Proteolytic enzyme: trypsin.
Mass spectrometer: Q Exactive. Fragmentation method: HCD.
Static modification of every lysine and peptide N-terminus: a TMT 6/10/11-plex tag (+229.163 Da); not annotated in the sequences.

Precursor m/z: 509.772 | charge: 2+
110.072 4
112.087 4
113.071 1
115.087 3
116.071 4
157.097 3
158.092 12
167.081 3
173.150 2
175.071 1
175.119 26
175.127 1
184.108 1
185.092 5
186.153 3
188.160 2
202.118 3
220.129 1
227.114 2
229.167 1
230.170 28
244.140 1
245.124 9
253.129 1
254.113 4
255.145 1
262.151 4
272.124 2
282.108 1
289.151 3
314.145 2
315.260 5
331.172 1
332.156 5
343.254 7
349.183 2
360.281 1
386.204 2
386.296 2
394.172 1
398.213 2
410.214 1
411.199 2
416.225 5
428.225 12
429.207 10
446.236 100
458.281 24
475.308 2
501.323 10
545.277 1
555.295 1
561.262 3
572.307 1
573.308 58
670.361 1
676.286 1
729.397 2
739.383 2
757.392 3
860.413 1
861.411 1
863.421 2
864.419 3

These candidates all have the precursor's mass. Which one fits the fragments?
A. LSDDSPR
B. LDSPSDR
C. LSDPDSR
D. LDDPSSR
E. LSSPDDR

D

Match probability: 99%
Fragment ions:
ion	m/z
y4	446.236
b3	573.308
tag ion	230.170
y1	175.119
b2	458.281
y1-NH3	158.092
y4-H2O	428.225
y4-NH3	429.207
y2-NH3	245.124
b1	343.254
int(PS)	185.092
y3-NH3	332.156
a1	315.260
Imm-R-NH3	112.087
y2	262.151
int(PSS-H2O)	254.113
int(PS-CO)	157.097
y5	561.262
b5	757.392
int(PS-H2O)	167.081
a5	729.397
int(PSS)	272.124
b5-H2O	739.383
y3	349.183
y2-H2O	244.140
y3-H2O	331.172
int(SS)	175.071
b4	670.361
b3-H2O	555.295
y6	676.286